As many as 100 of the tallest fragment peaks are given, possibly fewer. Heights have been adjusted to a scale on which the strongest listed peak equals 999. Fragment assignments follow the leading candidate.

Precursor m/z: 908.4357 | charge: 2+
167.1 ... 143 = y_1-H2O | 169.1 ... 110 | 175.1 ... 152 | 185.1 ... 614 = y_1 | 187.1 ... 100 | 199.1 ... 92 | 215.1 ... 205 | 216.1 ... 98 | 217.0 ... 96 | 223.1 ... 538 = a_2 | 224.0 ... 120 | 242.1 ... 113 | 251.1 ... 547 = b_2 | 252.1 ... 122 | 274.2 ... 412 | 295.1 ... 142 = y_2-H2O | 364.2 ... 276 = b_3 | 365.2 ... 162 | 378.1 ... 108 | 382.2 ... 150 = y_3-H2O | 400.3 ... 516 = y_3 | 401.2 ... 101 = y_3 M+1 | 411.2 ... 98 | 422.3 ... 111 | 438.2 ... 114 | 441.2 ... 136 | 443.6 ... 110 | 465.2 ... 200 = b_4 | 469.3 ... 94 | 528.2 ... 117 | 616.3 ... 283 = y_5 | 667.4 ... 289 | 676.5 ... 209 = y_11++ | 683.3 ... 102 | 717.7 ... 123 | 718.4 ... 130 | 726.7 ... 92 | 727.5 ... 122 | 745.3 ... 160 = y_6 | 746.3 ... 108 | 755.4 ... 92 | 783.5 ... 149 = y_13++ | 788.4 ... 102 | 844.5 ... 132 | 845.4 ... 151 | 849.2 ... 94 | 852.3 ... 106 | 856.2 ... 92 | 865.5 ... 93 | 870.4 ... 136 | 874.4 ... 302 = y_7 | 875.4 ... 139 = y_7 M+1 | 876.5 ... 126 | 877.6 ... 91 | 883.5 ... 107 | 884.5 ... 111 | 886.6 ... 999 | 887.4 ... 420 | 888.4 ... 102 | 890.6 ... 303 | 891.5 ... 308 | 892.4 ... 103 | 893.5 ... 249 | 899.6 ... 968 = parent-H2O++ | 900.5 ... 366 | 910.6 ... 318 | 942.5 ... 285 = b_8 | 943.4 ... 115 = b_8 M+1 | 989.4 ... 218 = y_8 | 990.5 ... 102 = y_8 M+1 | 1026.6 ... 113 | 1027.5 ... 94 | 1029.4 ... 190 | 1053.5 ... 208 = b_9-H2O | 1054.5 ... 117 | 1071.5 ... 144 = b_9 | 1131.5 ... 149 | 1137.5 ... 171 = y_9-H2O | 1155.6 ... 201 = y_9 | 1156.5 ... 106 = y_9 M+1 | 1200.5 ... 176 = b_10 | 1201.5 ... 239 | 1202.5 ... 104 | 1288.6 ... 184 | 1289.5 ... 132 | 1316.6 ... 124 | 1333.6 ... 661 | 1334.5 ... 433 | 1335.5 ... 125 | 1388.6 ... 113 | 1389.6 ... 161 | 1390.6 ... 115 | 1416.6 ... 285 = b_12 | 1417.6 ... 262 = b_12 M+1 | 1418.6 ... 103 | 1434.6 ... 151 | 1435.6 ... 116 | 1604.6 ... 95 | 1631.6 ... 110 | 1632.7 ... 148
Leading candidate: SYLTPVR[Label:13C(6)15N(4)]DEESESQR[Label:13C(6)15N(4)] - 99%
Modifications: a heavy SILAC label on R7 and a heavy SILAC label on R15
Theoretical neutral mass: 1814.8550 Da
Order taken from the database: S1-Y2, P5-V6, S11-E12, S13-Q14

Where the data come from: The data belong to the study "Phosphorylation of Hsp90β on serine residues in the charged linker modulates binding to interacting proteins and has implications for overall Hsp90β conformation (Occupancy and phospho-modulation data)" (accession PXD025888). The sample was obtained from Homo sapiens. The instrument was Orbitrap Fusion. Fragment tolerance: 0.5 m/z.